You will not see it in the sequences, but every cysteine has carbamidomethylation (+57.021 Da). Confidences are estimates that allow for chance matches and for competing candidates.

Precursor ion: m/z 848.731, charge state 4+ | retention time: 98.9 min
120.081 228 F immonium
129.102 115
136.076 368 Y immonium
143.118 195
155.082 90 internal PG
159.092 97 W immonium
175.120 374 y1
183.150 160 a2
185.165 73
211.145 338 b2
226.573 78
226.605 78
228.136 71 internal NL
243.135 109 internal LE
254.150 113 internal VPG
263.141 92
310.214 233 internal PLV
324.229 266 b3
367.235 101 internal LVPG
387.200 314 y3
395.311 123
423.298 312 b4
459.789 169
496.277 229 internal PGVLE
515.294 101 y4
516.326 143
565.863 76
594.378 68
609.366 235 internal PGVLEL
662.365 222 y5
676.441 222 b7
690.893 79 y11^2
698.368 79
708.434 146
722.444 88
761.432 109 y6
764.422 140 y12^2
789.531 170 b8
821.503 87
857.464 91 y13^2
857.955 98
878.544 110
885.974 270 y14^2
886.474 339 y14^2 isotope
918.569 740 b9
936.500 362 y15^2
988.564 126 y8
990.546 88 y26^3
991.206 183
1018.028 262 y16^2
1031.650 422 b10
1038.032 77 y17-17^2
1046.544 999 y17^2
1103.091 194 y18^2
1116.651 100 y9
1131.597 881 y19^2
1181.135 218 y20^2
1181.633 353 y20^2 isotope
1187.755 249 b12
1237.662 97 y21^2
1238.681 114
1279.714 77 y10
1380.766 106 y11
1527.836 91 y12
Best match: LPLVPGVLELVGIGYTGWFTYKNLVFKPDR, probability 0.80; else PLLVPGVLELVGIGYTGWFTYKNLVFKPDR, probability 0.15
Precursor neutral mass: 3390.895 Da

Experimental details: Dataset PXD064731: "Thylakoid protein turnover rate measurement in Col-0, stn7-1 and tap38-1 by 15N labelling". organism=Arabidopsis thaliana. Sample details: strain: Col-0; genotype: wild type; treatment: 15N metabolic labelling. Proteins were proteolysed with trypsin. Acquired on Orbitrap Exploris 240 with HCD.